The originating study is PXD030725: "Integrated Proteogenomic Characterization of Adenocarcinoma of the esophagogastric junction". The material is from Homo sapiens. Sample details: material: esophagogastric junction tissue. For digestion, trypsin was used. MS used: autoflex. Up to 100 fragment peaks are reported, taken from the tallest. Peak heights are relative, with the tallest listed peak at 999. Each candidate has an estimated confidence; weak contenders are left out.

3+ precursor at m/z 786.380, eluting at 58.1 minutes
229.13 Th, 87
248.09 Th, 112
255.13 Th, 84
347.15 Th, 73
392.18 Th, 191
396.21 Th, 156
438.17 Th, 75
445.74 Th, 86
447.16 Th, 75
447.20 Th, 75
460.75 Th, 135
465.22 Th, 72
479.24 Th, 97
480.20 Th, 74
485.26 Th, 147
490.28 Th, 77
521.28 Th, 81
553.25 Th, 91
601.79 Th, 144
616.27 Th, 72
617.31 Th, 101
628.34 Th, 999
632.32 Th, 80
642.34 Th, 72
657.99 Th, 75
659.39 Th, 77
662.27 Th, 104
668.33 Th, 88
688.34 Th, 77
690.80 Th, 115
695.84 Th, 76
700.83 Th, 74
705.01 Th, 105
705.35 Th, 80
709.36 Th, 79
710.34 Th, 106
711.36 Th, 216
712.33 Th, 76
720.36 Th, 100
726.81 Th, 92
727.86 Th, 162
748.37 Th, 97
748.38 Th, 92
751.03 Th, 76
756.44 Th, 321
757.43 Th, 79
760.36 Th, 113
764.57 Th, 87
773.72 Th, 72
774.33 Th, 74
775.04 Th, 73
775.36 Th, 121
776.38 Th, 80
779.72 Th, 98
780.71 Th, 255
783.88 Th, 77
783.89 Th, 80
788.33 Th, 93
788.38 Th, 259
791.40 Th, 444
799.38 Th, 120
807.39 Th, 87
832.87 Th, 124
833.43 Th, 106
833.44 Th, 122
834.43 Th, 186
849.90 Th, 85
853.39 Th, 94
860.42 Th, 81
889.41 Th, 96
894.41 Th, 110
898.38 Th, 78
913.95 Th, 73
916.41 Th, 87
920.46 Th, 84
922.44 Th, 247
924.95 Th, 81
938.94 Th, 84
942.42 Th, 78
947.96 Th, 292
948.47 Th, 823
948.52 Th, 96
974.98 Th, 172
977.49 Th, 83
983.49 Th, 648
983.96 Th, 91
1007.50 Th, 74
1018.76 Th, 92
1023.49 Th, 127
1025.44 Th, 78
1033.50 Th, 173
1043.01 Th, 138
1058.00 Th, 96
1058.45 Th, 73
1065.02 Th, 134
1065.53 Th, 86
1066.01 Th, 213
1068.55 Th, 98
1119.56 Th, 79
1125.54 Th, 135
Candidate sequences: {"VFEIC[Carbamidomethyl]VC[Carbamidomethyl]ANGRLFLSQAGAGST": 0.55}
Labelled peaks: y5 = 392.18 | b12(2+) = 710.34 | b6 = 748.37 | b13-NH3(2+) = 775.36 | prec-NH3(3+) = 780.71 | b13(2+) = 783.88 | y9 = 791.40 | y10-H2O = 920.46 | b16(2+) = 947.96 | b17-NH3(2+) = 974.98 | b17(2+) = 983.49 | b21(2+) = 1119.56